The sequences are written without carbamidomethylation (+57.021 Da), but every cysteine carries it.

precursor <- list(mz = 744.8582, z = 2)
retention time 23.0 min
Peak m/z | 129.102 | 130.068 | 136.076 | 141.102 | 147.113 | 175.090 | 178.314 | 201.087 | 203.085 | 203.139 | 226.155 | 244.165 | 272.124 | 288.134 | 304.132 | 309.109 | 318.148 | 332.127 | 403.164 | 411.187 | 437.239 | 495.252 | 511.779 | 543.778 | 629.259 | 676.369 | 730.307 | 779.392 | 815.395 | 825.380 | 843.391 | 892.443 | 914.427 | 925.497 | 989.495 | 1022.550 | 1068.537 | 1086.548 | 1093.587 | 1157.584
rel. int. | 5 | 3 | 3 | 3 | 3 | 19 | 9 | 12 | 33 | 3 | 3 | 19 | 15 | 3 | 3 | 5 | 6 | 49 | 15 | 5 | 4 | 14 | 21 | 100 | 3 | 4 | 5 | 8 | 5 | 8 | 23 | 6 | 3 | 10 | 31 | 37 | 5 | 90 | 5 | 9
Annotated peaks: 543.778 (y10++), 1086.548 (y10), 332.127 (b3), 1022.550 (y10-CH4SO), 203.085 (b2), 989.495 (y9), 511.779 (y10-CH4SO++), 244.165 (y2), 175.090 (a2), 272.124 (int AEA), 403.164 (b4), 495.252 (y9++), 201.087 (int AE), 925.497 (y9-CH4SO), 1157.584 (y11), 892.443 (y8), 129.102 (y1-H2O), 411.187 (int PPSE), 1093.587 (y11-CH4SO), 1068.537 (y10-H2O), 676.369 (y6), 147.113 (y1), 304.132 (a3), 629.259 (int PPSEAM[+15.9949]), 226.155 (y2-H2O)
Sequence: MAEAPPSEAM[+15.9949]TLPK
Confidence in the match: very strong
Calculated mass: 1487.7000 Da | Explained intensity: 85% | Cleavages seen: 8 of 13 | Protein match: Microtubule-associated protein 2 (MAP2, P11137) | Location: 379-392 | Organism: Homo sapiens | Observed mass: 1487.702 Da

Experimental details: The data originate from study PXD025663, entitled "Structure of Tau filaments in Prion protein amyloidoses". The sample originates from Homo sapiens. Sample details: material: frontal cortex; clinical group: Alzheimer disease; extract: sarkosyl-insoluble Tau fraction. Proteolytic enzyme: trypsin. Instrument: Orbitrap Fusion Lumos, HCD.